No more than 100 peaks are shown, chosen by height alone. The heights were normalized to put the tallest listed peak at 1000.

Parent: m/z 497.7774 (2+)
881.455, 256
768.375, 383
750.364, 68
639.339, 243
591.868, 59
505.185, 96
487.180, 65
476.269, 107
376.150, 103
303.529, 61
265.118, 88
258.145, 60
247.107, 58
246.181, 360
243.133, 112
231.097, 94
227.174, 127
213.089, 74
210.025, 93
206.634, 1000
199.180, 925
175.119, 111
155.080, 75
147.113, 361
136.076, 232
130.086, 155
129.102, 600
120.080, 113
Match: ILEYTEVK - almost certain
PTMs: none | Precursor mass error: +2.0 ppm | Share of listed intensity explained: 69% | Cleavages seen: 6 of 7 | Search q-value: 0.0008 | Species: Pyrococcus furiosus | Observed mass: 993.540 Da | Residues whose order the peaks leave open: T5-E6
Peaks accounted for:
199.180	a2
129.102	y1-H2O
768.375	y6
147.113	y1
246.181	y2
881.455	y7
639.339	y5
136.076	immonium Y
130.086	y1-NH3
227.174	b2
243.133	int(LE)
476.269	y4
231.097	int(TE)
265.118	int(YT)
750.364	y6-H2O
247.107	int(YT-H2O)

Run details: This sample is of Pyrococcus furiosus origin. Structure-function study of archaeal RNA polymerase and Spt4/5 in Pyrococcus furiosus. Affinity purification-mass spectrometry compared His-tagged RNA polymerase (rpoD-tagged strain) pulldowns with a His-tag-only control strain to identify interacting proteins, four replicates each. Recorded for this sample: material: His-tag affinity eluate from cell lysate; genotype: His-tagged rpoD (RNA polymerase subunit D); treatment: pulldown bait: His-tagged RNA polymerase; time: 12 hours growth; medium: half-strength SME with yeast extract, peptone, pyruvate; setting: 95 °C, anaerobic. The protease used was trypsin. The data come from Q Exactive HF.